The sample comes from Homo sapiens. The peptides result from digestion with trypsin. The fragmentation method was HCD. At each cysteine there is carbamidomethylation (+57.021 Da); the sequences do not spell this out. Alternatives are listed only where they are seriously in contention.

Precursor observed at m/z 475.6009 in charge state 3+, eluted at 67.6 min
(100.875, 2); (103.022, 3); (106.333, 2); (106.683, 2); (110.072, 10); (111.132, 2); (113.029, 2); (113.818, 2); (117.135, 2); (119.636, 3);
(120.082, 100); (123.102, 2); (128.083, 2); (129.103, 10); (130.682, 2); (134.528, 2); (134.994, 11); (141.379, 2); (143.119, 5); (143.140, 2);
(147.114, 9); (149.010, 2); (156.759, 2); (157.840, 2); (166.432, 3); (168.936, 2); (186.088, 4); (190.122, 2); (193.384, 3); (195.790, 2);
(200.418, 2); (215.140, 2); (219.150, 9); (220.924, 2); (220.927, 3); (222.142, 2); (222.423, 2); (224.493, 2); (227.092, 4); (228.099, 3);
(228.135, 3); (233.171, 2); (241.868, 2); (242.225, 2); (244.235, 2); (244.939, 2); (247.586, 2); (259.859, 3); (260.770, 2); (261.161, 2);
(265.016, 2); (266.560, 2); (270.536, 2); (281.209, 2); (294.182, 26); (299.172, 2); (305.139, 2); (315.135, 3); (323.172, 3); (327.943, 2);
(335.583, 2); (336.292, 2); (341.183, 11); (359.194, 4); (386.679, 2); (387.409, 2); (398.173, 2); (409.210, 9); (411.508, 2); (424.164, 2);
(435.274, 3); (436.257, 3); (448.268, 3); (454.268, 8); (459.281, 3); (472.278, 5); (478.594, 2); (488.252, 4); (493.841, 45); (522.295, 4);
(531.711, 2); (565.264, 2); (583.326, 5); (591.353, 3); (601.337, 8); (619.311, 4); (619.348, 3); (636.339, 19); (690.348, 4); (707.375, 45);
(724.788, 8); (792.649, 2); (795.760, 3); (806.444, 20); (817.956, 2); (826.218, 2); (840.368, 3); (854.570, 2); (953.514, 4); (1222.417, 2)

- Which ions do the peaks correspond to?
  147.114 y1 +K, 294.182 y2 +F, 409.210 y3 +D, 522.295 y4 +L, 636.339 y5 +N, 707.375 y6 +A, 806.444 y7 +V, 953.514 y8 +F, 359.194 b4, 472.278 b5 +I, 619.348 b6 +F, 129.103 y1-H2O, 619.311 y5-NH3, 690.348 y6-NH3, 341.183 b4-H2O, 454.268 b5-H2O, 601.337 b6-H2O, 143.119 a2, 591.353 a6, 186.088 internal AN, 215.140 internal TI, 228.135 internal NL, 261.161 internal IF, 299.172 internal ANL, 120.082 imm. F

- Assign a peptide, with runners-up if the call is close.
  LGSTIFVANLDFK
Est. probability: 99%

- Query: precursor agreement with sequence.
  Calculated m/z: 475.5976; error: +6.8 ppm.

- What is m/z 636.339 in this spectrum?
  The ion y5 gives the peak at m/z 636.339; it corresponds to the last 5 residues (NLDFK), charge 1+.

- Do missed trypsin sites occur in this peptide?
  Zero.